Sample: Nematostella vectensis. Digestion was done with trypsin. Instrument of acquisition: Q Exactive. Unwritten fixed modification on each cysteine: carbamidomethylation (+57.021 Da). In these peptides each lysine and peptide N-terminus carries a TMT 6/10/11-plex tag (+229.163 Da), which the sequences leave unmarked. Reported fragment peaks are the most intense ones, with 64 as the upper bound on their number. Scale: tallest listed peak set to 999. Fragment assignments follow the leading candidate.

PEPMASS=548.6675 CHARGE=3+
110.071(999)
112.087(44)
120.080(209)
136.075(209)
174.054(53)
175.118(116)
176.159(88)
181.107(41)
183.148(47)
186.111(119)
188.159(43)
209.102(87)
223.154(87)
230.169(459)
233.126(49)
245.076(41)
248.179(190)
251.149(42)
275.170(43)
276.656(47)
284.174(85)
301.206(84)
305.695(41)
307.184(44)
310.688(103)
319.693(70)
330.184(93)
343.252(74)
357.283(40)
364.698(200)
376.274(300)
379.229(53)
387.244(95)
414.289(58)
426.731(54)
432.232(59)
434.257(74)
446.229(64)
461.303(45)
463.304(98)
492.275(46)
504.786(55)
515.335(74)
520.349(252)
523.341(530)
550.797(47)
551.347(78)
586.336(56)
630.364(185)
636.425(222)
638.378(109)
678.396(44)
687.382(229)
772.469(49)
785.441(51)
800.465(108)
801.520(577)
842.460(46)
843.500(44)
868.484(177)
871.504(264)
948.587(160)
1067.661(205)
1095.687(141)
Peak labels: 376.27 = y(1) | 523.34 = y(2) | 636.43 = y(3) | 387.24 = y(4)^2 | 301.21 = b(1) | 414.29 = b(2) | 515.34 = b(3) | 630.36 = b(4) | 687.38 = b(5) | 800.47 = b(6) | 871.50 = b(7) | 504.79 = b(8)^2 | 772.47 = a(6) | 181.11 = int AH-CO | 209.10 = int AH | 223.15 = int HL-CO | 251.15 = int HL | 110.07 = immonium H | 120.08 = immonium F | 230.17 = intact tag
Matches:
- ALTN[Deamidated]GIAHLFK: 99%
Monoisotopic mass: 1642.9812 Da
Share of listed intensity explained: 49%
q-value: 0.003
From protein: Dihydrolipoyl dehydrogenase (NEMVEDRAFT_v1g177276, A7RFT6)
Taxon: Nematostella vectensis
Measured neutral mass: 1642.981 Da
Order taken from the database: none